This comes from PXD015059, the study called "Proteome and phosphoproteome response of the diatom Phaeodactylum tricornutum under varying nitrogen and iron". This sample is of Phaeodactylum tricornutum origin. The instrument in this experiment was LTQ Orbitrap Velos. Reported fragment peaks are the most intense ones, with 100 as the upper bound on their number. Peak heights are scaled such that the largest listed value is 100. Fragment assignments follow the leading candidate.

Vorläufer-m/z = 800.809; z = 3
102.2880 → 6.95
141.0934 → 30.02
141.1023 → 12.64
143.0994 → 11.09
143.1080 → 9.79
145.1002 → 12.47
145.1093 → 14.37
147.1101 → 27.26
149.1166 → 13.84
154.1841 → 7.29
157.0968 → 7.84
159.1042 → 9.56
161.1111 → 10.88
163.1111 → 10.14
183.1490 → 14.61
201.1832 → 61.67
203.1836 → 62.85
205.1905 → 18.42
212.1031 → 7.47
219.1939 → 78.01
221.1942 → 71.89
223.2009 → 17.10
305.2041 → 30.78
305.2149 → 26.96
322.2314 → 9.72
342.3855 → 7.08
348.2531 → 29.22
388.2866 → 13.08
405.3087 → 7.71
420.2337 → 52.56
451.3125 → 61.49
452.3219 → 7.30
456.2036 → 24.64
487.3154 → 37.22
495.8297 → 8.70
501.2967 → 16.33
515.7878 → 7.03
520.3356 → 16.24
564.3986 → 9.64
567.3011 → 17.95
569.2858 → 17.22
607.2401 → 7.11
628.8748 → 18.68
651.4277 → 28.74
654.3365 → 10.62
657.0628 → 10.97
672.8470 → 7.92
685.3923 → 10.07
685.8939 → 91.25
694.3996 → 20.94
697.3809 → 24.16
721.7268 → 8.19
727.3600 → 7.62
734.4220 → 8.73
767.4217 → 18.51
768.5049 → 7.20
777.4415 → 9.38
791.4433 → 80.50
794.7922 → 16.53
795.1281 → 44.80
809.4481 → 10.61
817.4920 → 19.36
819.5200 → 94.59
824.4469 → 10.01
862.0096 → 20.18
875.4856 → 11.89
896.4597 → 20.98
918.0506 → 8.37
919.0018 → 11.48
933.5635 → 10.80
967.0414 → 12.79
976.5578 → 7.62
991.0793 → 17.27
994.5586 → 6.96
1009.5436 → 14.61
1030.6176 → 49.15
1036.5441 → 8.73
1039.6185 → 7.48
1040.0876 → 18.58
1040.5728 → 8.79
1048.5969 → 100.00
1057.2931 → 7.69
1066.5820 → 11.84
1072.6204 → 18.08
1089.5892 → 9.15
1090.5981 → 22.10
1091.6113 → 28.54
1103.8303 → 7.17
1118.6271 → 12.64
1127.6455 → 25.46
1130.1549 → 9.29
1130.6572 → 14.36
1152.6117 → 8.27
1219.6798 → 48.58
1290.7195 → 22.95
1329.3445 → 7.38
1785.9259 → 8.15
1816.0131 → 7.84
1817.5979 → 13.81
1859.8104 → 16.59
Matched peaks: cleaved tag 305.2149 | b1 420.2337 | y1 451.3125 | y1 isotope 452.3219 | y2 564.3986 | b2 567.3011 | b6^2 628.8748 | y3 651.4277 | b3 654.3365 | b7^2 685.8939 | b8^2 734.4220 | b4 767.4217 | b9^2 791.4433 | parent-H2O^3 794.7922 | parent-NH3^3 795.1281 | y10^2 817.4920 | y5 819.5200 | b5 824.4469 | b11^2 875.4856 | b12^2 919.0018 | y6 933.5635 | b13-NH3^2 967.0414 | y13^2 991.0793 | y7 1030.6176 | y8-NH3 1127.6455
Potential peptides:
#1 [+304.2054]-DFSIGK[+304.2054]NPNPASIK[+304.2054], probability 0.99
Mods: an iTRAQ 8-plex tag on the N-terminus, an iTRAQ 8-plex tag on K6 and an iTRAQ 8-plex tag on K14; Calculated mass: 2399.3941 Da; Matched intensity: 36%; Neutral mass: 2399.405 Da